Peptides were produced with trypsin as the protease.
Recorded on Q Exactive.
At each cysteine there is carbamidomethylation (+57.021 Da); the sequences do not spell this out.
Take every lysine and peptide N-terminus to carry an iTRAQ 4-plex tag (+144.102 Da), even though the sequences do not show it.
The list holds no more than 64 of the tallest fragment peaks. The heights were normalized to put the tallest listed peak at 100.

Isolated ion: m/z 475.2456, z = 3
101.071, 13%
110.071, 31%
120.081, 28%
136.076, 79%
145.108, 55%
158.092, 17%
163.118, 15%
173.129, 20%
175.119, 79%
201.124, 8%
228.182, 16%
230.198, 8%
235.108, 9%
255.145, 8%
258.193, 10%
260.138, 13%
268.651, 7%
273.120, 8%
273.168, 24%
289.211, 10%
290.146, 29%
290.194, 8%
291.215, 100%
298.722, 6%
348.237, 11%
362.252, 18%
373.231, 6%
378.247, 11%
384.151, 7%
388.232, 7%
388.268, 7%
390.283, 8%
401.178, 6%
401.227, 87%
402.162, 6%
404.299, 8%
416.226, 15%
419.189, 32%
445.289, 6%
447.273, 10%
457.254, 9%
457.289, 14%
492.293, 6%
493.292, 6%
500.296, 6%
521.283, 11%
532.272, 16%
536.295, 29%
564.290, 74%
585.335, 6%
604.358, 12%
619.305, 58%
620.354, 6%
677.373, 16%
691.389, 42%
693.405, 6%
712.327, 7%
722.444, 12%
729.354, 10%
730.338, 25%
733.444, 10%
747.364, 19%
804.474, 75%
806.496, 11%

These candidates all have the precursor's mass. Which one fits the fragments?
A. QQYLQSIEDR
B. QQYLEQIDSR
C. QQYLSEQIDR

Option A: QQYLQSIEDR.

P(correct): 99%
Peak annotations:
y1 +R	175.119
y2 +D	290.146
y3 +E	419.189
y4 +I	532.272
y5 +S	619.305
y6 +Q	747.364
b1 +Q	273.168
b2 +Q	401.227
b3 +Y	564.290
b4 +L	677.373
y1-NH3	158.092
y2-NH3	273.120
y3-H2O	401.178
y3-NH3	402.162
y6-H2O	729.354
y6-NH3	730.338
a2	373.231
a3	536.295
int SI-CO	173.129
int SI	201.124
imm. Q	101.071
imm. Y	136.076
tag ion	145.108